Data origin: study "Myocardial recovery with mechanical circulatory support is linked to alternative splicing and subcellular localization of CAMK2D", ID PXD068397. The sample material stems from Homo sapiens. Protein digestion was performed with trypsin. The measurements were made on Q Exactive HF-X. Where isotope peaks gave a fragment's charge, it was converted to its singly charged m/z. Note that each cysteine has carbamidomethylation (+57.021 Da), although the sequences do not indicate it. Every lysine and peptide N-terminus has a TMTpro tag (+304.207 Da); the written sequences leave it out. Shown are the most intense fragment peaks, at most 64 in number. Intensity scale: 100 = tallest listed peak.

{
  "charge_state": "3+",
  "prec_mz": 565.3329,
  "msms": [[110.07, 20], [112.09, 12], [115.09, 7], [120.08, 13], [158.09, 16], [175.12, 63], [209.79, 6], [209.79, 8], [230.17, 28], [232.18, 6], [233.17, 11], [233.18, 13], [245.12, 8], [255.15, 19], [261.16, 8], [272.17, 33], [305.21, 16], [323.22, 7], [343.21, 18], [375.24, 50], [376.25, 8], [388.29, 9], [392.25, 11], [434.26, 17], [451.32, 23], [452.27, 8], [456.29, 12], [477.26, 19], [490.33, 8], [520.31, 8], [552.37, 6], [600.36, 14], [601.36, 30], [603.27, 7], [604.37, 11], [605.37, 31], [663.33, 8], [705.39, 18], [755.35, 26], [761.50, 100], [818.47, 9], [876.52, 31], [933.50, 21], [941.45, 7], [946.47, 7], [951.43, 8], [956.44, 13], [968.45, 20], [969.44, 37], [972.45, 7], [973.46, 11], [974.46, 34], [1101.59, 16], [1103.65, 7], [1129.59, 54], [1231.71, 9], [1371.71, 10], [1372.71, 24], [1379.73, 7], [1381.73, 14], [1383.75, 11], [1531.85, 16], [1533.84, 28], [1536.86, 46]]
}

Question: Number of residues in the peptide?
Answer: The peptide has 12 residues.

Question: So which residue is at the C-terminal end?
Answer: Arginine (R).

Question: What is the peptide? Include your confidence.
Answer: SAGAGGIDGKPR
Probability: 99%

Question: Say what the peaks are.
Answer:
112.09	immonium R-NH3
158.09	y1-NH3
175.12	y1
255.15	y2-NH3
272.17	y2
305.21	cleaved tag
392.25	b1
520.31	b3
705.39	b6
761.50	y4
818.47	b7
876.52	y5
933.50	b8
1103.65	y8
1231.71	y10

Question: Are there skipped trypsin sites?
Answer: No missed cleavages.

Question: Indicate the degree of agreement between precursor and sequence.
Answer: With a calculated m/z of 565.3329, the error comes to 0.0 ppm.